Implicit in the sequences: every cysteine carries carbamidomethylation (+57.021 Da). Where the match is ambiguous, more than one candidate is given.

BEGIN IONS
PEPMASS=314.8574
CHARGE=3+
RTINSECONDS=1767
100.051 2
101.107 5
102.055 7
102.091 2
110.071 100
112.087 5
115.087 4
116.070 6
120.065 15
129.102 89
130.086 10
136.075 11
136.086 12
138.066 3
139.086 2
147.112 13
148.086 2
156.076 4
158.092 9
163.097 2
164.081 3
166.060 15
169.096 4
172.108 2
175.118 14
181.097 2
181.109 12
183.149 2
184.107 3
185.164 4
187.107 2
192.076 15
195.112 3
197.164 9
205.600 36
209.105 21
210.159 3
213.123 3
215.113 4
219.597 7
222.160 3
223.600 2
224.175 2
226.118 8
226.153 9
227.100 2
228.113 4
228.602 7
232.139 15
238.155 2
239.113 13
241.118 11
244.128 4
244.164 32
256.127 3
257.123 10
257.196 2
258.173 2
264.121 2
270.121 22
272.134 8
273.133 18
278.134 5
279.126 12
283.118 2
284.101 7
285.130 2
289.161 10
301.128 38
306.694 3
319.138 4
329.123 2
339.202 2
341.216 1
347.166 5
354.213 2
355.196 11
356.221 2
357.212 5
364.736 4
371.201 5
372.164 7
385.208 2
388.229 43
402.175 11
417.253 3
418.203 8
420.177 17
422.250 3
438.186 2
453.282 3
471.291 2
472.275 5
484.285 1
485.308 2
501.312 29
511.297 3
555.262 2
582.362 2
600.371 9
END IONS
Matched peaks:
* 101.11 = immonium K
* 102.06 = immonium E
* 129.10 = y1-H2O
* 130.09 = y1-NH3
* 147.11 = y1
* 163.10 = b3-H2O++
* 187.11 = y3++
* 226.15 = y2-H2O
* 244.16 = y2
* 355.20 = y3-H2O
* 356.22 = y6-NH3++
* 364.74 = y6++
* 422.25 = y7++
* 453.28 = b4-H2O
* 471.29 = b4
* 472.28 = y4
* 582.36 = y5-H2O
* 600.37 = y5
Proposed sequence: VDKKVEPK - 90%
Theoretical neutral mass: 941.5546 Da | Backbone bonds with an ion: 7 of 7

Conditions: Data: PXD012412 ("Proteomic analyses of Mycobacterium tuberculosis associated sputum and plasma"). The study covers Mycobacterium tuberculosis and Homo sapiens. Proteomic survey of sputum and blood plasma from people with active tuberculosis, latent tuberculosis and healthy individuals, aiming to find biomarkers that distinguish infection outcomes. Experimental condition: extract: FASP tryptic digest. The enzyme used for digestion was trypsin. Note that the data were acquired on Q Exactive with HCD fragmentation.